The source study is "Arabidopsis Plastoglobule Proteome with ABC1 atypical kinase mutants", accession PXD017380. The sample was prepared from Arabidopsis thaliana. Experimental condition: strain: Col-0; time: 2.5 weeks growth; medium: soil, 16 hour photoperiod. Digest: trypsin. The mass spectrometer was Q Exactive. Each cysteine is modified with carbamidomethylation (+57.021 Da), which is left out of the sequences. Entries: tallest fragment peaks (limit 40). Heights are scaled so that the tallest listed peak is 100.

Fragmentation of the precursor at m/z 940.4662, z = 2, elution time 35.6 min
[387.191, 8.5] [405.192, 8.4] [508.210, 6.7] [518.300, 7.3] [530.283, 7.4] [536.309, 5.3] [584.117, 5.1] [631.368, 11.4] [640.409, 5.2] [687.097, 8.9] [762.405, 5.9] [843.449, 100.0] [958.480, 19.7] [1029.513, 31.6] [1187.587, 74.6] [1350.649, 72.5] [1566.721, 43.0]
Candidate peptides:
1. TIVSEYGTADPDLLEEK (99%)
Modified residues: none; Calculated monoisotopic mass: 1878.9099 Da; Mass error: +4.2 ppm; Matched intensity: 87%; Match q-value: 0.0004; Observed mass: 1878.918 Da; Stretches of unproven order: T1-V3, S4-E5, G7-T8, P11-D12, L13-K17
Peak labels: 631.368 y5, 843.449 y7 +PD, 958.480 y8 +D, 1029.513 y9 +A, 1187.587 y11 +GT, 1350.649 y12 +Y, 1566.721 y14 +SE, 530.283 b5, 387.191 y3-H2O